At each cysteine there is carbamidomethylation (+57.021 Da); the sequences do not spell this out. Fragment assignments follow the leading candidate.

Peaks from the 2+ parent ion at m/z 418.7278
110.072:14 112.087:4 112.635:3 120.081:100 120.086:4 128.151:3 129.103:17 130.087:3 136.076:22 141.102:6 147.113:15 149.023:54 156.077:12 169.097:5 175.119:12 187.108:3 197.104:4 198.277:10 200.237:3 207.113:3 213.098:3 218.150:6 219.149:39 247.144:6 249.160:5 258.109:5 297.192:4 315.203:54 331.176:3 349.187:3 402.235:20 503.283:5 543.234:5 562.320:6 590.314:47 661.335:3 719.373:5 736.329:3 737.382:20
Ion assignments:
147.113  y1 +K
218.150  y2 +A
315.203  y3 +P
402.235  y4 +S
503.283  y5 +T
590.314  y6 +S
737.382  y7 +F
247.144  b2 +VF
129.103  y1-H2O
130.087  y1-NH3
297.192  y3-H2O
719.373  y7-H2O
219.149  a2
141.102  internal PA-CO
169.097  internal PA
120.081  F immonium
Peptide call: VFSTSPAK [near certain]
Elemental formula: C38H61N9O12 | Calculated mass: 835.4440 Da | Mass error: -3.5 ppm | Matched intensity: 65% | Bond coverage: 7 of 7 | From protein: Calcium and integrin-binding protein 1 (CIB1, Q99828) | Protein positions: 76-83 | Species: Homo sapiens | Precursor neutral mass: 835.441 Da

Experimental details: The origin of the sample is Homo sapiens. The study asks whether elexacaftor/tezacaftor/ivacaftor (ETI) modulator therapy shifts the cystic fibrosis sputum proteome toward health. Sputum from people with cystic fibrosis was sampled before and after starting ETI and compared with sputum from healthy volunteers and with repeat samples from patients not eligible for ETI, using label-free proteomics. Sample details: material: sputum. The sample was digested using trypsin. Spectra were acquired on Q Exactive HF.